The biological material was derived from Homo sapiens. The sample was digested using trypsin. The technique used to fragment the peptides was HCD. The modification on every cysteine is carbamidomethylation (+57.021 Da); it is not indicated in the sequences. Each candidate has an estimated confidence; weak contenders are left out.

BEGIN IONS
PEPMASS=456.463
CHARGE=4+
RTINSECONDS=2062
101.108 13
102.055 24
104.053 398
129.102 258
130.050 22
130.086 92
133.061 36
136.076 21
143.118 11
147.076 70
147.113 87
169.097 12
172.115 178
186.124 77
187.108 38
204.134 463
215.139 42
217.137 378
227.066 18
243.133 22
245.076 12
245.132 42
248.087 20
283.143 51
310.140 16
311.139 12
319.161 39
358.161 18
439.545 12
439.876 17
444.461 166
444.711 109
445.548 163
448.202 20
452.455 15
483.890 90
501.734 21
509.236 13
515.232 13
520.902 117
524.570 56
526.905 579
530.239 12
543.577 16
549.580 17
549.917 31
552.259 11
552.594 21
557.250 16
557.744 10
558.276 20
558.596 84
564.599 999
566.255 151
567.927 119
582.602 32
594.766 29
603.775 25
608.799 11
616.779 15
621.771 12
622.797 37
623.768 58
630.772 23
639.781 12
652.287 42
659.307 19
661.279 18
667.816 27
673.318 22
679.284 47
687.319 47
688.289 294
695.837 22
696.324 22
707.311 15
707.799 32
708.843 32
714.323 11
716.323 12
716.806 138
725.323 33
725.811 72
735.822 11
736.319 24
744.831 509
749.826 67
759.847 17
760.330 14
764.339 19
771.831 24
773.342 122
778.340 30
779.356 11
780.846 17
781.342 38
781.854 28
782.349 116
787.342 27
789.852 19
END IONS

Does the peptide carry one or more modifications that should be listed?
Yes. To be listed: deamidation on N13.

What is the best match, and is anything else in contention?
- MLEDSQRRTEEEN[Deamidated]GK (0.99)

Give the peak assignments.
101.11 immonium K, 102.06 immonium E, 104.05 immonium M, 129.10 y1-H2O, 130.09 y1-NH3, 147.11 y1, 186.12 y2-H2O, 187.11 y2-NH3, 204.13 y2, 215.14 internal LE-CO, 217.14 a2, 227.07 internal ED-H2O, 243.13 internal LE, 245.08 internal ED, 245.13 b2, 319.16 y3, 358.16 internal LED, 445.55 y11^3, 448.20 y4, 483.89 y12^3, 526.91 y13^3, 564.60 y14^3, 659.31 y11-NH3^2, 667.82 y11^2, 716.32 y12-H2O^2, 780.85 y13-H2O^2, 781.34 y13-NH3^2, 789.85 y13^2